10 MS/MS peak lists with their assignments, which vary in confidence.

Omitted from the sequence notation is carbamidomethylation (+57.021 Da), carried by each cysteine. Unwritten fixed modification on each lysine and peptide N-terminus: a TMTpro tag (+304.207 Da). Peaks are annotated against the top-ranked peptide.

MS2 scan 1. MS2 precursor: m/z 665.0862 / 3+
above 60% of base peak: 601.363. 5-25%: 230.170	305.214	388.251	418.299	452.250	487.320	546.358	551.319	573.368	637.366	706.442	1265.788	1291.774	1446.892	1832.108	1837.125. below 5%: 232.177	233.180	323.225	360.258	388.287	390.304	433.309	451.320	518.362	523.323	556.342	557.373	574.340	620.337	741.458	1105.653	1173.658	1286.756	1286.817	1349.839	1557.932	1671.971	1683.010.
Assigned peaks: none made
Putative peptide: unknown

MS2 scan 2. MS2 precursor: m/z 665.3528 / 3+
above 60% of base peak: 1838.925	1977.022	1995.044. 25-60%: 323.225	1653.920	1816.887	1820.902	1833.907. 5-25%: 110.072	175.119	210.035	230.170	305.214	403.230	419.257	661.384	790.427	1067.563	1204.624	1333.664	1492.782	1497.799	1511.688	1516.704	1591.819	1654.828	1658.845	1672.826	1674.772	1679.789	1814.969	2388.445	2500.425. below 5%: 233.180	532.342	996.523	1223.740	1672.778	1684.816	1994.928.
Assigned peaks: 1333.664 is y9 | 661.384 is b3 | 790.427 is b4 | 1204.624 is b8 | 110.072 is immonium H | 305.214 is cleaved tag
Putative peptide: ENLEQTANHSDK, probability 35%

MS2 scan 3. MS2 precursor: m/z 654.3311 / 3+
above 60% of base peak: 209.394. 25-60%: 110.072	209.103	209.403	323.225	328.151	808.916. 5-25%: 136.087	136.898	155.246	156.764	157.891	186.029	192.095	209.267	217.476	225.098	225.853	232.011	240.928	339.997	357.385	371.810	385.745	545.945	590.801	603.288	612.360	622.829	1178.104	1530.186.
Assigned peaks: none made
Putative peptide: unassigned

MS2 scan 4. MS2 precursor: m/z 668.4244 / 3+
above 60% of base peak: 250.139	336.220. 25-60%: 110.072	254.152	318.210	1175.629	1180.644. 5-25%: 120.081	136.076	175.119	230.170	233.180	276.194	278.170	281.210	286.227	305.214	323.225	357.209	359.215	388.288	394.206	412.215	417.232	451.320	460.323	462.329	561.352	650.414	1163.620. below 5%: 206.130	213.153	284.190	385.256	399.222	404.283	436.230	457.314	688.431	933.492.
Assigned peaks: none made
Putative peptide: no peptide assigned

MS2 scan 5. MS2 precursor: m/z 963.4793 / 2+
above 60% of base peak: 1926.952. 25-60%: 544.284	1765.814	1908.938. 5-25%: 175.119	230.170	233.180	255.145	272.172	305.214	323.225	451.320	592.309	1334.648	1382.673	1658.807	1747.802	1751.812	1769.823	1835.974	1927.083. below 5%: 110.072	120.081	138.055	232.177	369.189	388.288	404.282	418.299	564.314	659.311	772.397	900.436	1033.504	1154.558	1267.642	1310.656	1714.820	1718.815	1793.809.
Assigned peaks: none made
Putative peptide: no peptide assigned

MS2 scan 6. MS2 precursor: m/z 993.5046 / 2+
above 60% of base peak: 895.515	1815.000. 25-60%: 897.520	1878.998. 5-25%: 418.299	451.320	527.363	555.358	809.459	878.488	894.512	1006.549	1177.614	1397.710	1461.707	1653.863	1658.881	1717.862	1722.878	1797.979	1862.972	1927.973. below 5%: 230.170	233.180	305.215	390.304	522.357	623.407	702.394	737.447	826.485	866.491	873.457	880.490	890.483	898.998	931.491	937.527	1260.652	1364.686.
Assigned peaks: none made
Putative peptide: not identified

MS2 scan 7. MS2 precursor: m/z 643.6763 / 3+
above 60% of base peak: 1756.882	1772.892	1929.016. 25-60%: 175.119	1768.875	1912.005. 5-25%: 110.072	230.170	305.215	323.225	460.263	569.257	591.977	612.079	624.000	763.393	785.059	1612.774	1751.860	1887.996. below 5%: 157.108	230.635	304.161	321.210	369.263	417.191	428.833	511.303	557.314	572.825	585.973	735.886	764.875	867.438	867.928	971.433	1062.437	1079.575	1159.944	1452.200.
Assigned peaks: 175.119 is y1 | 304.161 is y2 | 460.263 is y3 | 230.635 is y3^2 | 417.191 is y6^2 | 369.263 is b1^2 | 157.108 is y1-18 | 1929.016 is p | 305.215 is cleaved tag
Putative peptide: KTEEEEDRER, probability 80%

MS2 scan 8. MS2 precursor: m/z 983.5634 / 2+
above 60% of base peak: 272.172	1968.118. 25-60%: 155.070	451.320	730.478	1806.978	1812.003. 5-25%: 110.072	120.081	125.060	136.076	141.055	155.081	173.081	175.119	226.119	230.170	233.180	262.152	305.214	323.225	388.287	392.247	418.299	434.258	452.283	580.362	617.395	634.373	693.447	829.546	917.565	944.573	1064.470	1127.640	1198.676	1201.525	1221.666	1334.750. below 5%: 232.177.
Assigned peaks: none made
Putative peptide: unknown

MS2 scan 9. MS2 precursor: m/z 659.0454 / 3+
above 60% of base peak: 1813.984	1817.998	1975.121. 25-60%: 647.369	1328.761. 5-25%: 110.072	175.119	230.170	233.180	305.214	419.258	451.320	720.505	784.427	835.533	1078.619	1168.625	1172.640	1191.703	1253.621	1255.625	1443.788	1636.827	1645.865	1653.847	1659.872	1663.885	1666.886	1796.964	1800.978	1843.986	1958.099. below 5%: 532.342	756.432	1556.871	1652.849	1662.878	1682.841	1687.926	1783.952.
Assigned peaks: 451.320 is y1 | 1328.761 is y8 | 1443.788 is y9 | 1556.871 is y10 | 419.258 is b1 | 532.342 is b2 | 647.369 is b3 | 1975.121 is p | 110.072 is immonium H | 305.214 is cleaved tag
Putative peptide: NLDDLHRDLQK, probability 60%

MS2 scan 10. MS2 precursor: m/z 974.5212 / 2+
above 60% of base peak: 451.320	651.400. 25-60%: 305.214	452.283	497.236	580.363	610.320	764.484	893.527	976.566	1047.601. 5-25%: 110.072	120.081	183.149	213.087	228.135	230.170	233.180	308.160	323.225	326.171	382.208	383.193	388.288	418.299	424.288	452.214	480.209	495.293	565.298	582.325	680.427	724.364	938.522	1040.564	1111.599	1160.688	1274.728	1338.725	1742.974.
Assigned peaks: none made
Putative peptide: unassigned

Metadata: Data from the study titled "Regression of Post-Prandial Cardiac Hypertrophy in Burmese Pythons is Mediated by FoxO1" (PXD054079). Sampled organism(s): Python bivittatus. Cleaved with trypsin. Data were collected on Q Exactive HF-X. Note that fragments of known charge are reported as if singly charged.